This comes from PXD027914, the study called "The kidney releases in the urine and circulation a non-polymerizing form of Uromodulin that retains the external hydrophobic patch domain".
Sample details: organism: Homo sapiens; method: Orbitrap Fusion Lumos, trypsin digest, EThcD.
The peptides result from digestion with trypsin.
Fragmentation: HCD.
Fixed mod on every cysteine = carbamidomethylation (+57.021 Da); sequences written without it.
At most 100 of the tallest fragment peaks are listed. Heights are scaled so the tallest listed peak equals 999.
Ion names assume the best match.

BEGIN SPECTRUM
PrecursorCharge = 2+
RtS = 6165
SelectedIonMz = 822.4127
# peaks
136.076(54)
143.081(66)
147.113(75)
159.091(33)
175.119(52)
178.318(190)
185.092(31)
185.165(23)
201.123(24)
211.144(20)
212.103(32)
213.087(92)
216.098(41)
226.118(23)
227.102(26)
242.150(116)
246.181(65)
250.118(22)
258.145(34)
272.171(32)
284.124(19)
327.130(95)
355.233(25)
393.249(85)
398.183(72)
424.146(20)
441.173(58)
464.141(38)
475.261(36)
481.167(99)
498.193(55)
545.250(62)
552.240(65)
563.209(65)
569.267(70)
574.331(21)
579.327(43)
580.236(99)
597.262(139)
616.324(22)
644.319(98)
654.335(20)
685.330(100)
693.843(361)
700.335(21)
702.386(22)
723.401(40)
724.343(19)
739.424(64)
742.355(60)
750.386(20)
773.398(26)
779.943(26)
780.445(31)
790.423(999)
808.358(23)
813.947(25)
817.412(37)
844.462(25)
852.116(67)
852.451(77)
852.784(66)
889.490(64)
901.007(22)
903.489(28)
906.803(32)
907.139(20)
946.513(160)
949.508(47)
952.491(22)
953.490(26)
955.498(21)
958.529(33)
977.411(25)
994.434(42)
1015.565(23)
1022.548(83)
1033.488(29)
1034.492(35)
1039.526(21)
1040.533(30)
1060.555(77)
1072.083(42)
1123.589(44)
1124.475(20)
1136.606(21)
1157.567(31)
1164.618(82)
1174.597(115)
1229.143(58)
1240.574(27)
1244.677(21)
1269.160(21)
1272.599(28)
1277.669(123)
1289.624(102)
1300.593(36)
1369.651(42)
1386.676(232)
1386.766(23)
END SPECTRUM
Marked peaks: 147.113 y1 +K | 246.181 y2 +V | 393.249 y3 +F | 579.327 y4 +W | 790.423 y6 +PN | 889.490 y7 +V | 946.513 y8 +G | 1060.555 y9 +N | 1174.597 y10 +N | 1289.624 y11 +D | 1386.676 y12 +P | 693.843 y12 2+ | 750.386 y13 2+ +I | 258.145 b3 +SGI | 773.398 y6-NH3 | 1157.567 y10-NH3 | 1272.599 y11-NH3 | 1369.651 y12-NH3 | 685.330 y12-NH3 2+ | 185.092 internal-PD-CO | 211.144 internal-IP | 212.103 internal-PN | 213.087 internal-PD | 327.130 internal-PDN | 398.183 internal-PNW | 441.173 internal-PDNN | 498.193 internal-PDNNG | 545.250 internal-PNWF | 597.262 internal-PDNNGV | 644.319 internal-PNWFV | 159.091 immonium W
Candidates:
1. SGIPDNNGVPNWFVK 99%
Mods: none; Monoisotopic mass: 1642.8104 Da; Precursor mass error: +0.3 ppm; Explained intensity: 54%